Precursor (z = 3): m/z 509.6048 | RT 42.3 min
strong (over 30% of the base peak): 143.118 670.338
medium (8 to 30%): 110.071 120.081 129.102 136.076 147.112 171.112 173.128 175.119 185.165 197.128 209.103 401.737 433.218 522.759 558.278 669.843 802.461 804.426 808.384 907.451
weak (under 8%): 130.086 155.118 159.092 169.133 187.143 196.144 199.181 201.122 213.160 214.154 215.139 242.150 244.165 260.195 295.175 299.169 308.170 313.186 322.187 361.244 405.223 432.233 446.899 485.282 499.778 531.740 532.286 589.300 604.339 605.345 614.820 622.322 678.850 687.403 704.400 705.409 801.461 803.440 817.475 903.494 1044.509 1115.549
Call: GIQLAHVGEC[+57.0215]TTLK, 0.99
Calculated mass: 1525.7923 Da
Precursor error: +0.2 ppm
Intensity explained: 66%
Backbone bonds with an ion: 10 of 13
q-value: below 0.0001
Order not shown by the fragments: G1-I2, G8-E9, C10-T11
Ions assigned:
  147.112 y1
  260.195 y2
  361.244 y3
  622.322 y5
  808.384 y7
  907.451 y8
  1044.509 y9
  522.759 y9^2
  1115.549 y10
  558.278 y10^2
  614.820 y11^2
  678.850 y12^2
  171.112 b2
  299.169 b3
  129.102 y1-18
  130.086 y1-17
  669.843 y12-18^2
  670.338 y12-17^2
  143.118 a2
  187.143 int TL-28
  197.128 int TL-18
  209.103 int AH
  214.154 int IQ-28
  215.139 int TL
  242.150 int IQ
  308.170 int AHV
  313.186 int QLA
  322.187 int LAH
  110.071 imm. H

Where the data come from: The sample was sourced from Nasonia vitripennis. Enzyme: trypsin. MS instrument: Q Exactive HF.